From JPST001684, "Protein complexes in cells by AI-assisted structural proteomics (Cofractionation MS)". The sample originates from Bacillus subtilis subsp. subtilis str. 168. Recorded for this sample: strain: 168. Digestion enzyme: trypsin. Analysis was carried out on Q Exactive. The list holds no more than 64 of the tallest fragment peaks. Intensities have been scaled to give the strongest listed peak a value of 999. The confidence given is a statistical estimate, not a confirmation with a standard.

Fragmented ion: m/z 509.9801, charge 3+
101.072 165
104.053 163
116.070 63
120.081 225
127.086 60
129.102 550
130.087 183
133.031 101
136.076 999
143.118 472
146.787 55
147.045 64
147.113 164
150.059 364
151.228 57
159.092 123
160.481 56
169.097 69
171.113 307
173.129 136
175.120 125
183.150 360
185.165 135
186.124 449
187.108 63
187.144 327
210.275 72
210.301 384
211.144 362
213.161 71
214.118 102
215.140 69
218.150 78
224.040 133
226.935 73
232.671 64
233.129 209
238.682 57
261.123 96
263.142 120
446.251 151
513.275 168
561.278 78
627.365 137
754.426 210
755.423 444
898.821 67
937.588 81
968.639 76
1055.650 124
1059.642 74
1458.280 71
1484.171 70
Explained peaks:
| m/z | ion |
|---|---|
| 129.102 | y1-H2O |
| 130.087 | y1-NH3 |
| 136.076 | Y immonium |
| 147.113 | y1 |
| 218.150 | y2 |
| 233.129 | a2 |
| 261.123 | b2 |
| 1055.650 | y10 |
Suggested sequence: YPLVSALSRPLIAK (90%)
Chemical formula: C72H122N18O18; Monoisotopic mass: 1526.9184 Da; Explained intensity: 25%; Protein: Argininosuccinate synthase (argG, O34347); Location: 87-100; Species: Bacillus subtilis; Precursor neutral mass: 1526.918 Da